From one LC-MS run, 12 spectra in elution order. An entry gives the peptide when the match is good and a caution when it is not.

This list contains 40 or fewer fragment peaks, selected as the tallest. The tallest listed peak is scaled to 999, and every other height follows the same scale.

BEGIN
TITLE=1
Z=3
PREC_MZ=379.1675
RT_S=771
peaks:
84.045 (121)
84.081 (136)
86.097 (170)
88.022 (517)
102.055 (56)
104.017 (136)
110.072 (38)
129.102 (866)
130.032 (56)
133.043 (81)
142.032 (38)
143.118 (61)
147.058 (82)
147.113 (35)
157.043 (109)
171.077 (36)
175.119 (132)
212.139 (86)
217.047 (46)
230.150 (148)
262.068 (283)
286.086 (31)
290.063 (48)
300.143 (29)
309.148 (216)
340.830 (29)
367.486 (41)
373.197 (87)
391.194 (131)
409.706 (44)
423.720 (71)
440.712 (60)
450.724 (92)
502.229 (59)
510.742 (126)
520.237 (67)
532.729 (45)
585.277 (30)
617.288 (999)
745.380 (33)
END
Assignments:
- 175.119: y1
- 391.194: y3
- 520.237: y4
- 510.742: y8^2
- 502.229: y4-H2O
- 84.045: imm. E-H2O
- 84.081: imm. K-NH3
- 102.055: imm. E
ID: DQEKDESER (favoured, 75%)

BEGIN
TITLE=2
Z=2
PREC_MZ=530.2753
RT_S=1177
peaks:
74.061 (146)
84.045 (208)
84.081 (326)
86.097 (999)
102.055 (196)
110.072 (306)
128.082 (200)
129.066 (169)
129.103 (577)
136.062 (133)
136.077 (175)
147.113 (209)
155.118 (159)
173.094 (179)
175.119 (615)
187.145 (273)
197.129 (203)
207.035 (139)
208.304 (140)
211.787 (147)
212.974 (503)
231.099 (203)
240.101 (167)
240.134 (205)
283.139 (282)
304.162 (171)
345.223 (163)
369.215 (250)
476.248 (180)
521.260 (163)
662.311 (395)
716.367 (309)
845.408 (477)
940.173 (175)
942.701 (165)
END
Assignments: no assignments
ID: unassigned

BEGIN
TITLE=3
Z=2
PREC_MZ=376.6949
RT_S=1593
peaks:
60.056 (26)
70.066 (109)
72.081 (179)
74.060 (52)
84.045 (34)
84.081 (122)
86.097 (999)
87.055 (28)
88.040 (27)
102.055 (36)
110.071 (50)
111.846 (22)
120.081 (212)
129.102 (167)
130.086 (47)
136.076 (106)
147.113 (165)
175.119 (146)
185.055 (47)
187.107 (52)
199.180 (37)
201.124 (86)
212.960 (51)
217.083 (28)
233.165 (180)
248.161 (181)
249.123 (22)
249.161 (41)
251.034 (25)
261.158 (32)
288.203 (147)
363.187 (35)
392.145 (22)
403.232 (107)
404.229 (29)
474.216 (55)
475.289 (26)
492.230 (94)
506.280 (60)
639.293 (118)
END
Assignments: no assignments
ID: unassigned

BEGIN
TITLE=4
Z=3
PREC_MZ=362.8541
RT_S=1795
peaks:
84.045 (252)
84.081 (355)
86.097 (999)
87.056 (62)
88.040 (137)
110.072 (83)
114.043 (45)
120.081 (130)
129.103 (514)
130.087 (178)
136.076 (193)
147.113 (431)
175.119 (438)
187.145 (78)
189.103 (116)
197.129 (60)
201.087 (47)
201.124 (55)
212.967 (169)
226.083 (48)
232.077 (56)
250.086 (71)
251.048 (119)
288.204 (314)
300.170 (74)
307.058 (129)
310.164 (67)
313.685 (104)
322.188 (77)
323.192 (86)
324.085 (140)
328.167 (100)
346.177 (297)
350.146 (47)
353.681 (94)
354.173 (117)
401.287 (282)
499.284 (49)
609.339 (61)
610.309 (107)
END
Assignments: no assignments
ID: no peptide assigned

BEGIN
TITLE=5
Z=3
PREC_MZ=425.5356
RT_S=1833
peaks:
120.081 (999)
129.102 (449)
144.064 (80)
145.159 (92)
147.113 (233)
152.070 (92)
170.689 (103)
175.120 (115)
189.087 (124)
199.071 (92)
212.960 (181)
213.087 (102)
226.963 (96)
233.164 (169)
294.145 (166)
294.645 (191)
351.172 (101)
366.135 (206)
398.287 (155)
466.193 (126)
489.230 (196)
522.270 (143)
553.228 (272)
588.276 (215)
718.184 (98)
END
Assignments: no assignments
ID: no confident match

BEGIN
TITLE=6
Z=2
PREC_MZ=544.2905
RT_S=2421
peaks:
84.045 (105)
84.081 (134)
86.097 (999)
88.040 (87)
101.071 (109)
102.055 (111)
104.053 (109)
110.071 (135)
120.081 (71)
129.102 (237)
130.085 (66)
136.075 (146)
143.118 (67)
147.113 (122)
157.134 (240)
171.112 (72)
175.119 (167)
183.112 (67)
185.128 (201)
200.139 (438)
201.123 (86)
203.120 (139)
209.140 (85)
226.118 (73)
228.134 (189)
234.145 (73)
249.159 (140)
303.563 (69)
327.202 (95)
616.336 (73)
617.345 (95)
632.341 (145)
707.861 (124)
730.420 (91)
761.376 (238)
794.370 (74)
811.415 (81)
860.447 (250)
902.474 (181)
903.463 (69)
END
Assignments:
- 175.119: y1
- 632.341: y5
- 761.376: y6
- 860.447: y7
- 228.134: b2
- 327.202: b3
- 200.139: a2
- 84.045: imm. E-H2O
- 86.097: imm. L/I
- 101.071: imm. Q
- 102.055: imm. E
ID: NLVESELQR (favoured, 70%)

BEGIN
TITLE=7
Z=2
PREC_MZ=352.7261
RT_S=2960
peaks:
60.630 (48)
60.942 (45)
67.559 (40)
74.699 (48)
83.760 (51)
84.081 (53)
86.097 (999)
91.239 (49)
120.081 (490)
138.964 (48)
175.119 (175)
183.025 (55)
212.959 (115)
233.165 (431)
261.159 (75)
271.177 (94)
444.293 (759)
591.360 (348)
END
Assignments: no assignments
ID: no peptide assigned

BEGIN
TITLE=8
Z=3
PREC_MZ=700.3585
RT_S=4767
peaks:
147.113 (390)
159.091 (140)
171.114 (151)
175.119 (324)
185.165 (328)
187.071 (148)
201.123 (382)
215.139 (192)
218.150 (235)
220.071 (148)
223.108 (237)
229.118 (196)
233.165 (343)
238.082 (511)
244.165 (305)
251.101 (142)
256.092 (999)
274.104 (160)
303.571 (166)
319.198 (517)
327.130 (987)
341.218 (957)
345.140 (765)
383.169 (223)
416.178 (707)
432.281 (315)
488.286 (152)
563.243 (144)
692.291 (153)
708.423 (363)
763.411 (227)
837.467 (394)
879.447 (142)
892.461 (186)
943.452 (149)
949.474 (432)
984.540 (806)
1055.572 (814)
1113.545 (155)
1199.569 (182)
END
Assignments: no assignments
ID: unknown

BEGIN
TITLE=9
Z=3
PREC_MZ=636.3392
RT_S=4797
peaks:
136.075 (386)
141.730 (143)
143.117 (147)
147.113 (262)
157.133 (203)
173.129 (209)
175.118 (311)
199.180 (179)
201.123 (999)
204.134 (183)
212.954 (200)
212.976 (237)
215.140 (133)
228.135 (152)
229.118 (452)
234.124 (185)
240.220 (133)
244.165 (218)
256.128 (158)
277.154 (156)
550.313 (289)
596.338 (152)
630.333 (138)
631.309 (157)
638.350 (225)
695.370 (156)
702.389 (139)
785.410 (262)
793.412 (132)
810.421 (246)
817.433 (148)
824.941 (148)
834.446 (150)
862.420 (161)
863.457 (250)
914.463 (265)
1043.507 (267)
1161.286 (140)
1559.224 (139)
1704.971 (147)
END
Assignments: no assignments
ID: unidentified

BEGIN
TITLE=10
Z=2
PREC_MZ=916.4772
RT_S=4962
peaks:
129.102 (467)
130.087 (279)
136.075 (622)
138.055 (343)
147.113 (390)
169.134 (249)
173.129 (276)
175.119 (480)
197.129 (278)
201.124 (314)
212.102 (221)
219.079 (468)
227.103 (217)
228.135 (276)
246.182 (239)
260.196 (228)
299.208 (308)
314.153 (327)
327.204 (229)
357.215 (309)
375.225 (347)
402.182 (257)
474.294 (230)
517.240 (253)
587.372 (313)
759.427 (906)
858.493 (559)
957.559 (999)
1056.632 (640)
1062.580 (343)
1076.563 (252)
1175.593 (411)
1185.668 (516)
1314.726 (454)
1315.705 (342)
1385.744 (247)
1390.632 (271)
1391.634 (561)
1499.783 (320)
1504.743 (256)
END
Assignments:
- 147.113: y1
- 246.182: y2
- 375.225: y3
- 474.294: y4
- 587.372: y5
- 759.427: y7
- 858.493: y8
- 957.559: y9
- 1056.632: y10
- 1185.668: y11
- 1314.726: y12
- 1385.744: y13
- 1499.783: y14
- 219.079: b2
- 517.240: b5
- 129.102: y1-H2O
- 130.087: y1-NH3
- 357.215: y3-H2O
- 314.153: b3-H2O
- 173.129: internal SI-CO
- 201.124: internal SI
- 228.135: internal IN
ID: MSINAEEVVVGDLVEVK as its M+1 isotope (probable, 90%)
Cleavages seen: 14 of 16

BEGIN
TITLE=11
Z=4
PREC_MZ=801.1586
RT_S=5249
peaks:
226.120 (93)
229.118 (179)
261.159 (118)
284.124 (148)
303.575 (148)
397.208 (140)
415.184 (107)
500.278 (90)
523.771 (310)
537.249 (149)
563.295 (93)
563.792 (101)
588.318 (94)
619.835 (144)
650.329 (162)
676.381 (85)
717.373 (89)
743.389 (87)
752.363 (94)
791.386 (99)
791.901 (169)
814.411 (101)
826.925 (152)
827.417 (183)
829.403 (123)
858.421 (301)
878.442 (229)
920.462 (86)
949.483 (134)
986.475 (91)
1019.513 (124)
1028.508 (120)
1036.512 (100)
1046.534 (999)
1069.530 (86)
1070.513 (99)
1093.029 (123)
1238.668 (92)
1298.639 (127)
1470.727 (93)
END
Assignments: no assignments
ID: unidentified

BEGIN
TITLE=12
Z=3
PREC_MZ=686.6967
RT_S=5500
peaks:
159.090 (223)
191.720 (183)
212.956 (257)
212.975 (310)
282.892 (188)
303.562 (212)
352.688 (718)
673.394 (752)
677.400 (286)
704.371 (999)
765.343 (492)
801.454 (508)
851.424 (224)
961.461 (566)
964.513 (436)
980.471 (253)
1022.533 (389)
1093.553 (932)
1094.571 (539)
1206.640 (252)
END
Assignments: no assignments
ID: no reliable match

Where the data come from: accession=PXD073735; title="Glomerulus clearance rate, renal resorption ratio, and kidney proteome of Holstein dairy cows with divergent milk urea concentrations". The sample comes from Bos taurus. Conditions of this sample: strain: German Holstein; material: kidney cortex and medulla; medium: total mixed ration, 15% crude protein. The sample was digested using trypsin. What were the spectra measured on? Q Exactive HF.